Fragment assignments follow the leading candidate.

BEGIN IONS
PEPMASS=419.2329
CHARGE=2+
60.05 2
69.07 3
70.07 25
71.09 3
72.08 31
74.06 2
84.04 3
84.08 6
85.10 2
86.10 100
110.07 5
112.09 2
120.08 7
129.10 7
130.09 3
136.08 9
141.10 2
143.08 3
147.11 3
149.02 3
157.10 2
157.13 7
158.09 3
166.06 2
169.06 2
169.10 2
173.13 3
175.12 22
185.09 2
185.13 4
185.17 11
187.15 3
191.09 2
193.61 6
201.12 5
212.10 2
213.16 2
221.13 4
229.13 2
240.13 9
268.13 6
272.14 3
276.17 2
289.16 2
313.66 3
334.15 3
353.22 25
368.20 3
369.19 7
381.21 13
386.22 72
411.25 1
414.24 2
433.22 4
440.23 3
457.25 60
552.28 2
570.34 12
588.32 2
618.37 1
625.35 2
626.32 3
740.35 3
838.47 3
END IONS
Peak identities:
| m/z | ion |
|---|---|
| 70.07 | Imm-P |
| 72.08 | Imm-V |
| 84.04 | a1 |
| 86.10 | Imm-L/I |
| 112.09 | Imm-R-NH3 |
| 129.10 | internal GV-CO |
| 141.10 | internal AP-CO |
| 157.10 | internal GV |
| 157.13 | internal IA-CO |
| 158.09 | y1-NH3 |
| 169.06 | b2 |
| 169.10 | internal AP |
| 175.12 | y1 |
| 185.13 | internal IA |
| 185.17 | internal VI-CO |
| 212.10 | internal PN |
| 213.16 | internal VI |
| 229.13 | y4²⁺ |
| 240.13 | a3 |
| 268.13 | b3 |
| 272.14 | y2-NH3 |
| 289.16 | y2 |
| 353.22 | a4 |
| 368.20 | y3-H2O |
| 369.19 | y3-NH3 |
| 381.21 | b4 |
| 386.22 | y3 |
| 440.23 | y4-NH3 |
| 457.25 | y4 |
| 570.34 | y5 |
Putative IDs: {"[Gln->pyro-Glu]-QGVIAPNR": "near certain"}
Modifications: cyclisation to pyroglutamate on the N-terminus; Calculated monoisotopic mass: 836.4505 Da; Precursor mass error: +0.9 ppm; Bonds covered: 6 of 7; Observed mass: 836.451 Da

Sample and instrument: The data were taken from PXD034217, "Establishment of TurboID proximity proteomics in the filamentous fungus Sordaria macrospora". Source species: Sordaria macrospora. Conditions of this sample: material: mycelium; medium: Sordaria Westergaard's medium with 50 nM biotin and 40 mg/L arginine; time: 4 days growth; treatment: biotin boost 10 µM, 30 min; extract: biotin affinity purification (Strep-Tactin). Protease used: trypsin. The measurements were made on Q Exactive HF. Charge deconvolution was applied to those fragments whose charge was readable.